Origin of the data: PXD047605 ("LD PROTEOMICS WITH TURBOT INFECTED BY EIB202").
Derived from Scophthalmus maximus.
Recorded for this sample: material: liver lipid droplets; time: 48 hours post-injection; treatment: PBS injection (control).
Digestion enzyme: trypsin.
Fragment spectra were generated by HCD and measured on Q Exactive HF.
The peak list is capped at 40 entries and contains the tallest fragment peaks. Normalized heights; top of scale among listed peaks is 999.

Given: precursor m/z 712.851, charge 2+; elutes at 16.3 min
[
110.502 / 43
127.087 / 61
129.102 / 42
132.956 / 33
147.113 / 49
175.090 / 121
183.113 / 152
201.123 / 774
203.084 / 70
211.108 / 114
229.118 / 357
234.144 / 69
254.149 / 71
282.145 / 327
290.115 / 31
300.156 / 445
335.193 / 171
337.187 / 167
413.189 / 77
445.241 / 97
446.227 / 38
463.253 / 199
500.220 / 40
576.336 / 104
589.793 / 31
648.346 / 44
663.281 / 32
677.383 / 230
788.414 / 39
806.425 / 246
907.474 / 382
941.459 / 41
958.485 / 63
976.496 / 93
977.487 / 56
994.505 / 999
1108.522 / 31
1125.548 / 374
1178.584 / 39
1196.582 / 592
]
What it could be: {"EVAMSTETIQTSK": 0.99}
Chemical formula: C58H101N15O24S
Intensity explained: 90%
Backbone bonds with an ion: 11 of 12
Annotation: 994.505 is y9 | 201.123 is a2 | 1196.582 is y11 | 300.156 is b3 | 907.474 is y8 | 1125.548 is y10 | 229.118 is b2 | 282.145 is b3-H2O | 806.425 is y7 | 677.383 is y6 | 463.253 is y4 | 335.193 is y3 | 175.090 is int(AM-CO) | 211.108 is b2-H2O | 576.336 is y5 | 445.241 is y4-H2O | 976.496 is y9-H2O | 413.189 is b4-H2O | 203.084 is int(AM) | 234.144 is y2 | 977.487 is y9-NH3 | 147.113 is y1 | 129.102 is y1-H2O | 500.220 is b5-H2O | 1178.584 is y11-H2O | 788.414 is y7-H2O | 446.227 is y4-NH3 | 290.115 is int(AMS) | 589.793 is y11-H2O(2+) | 1108.522 is y10-NH3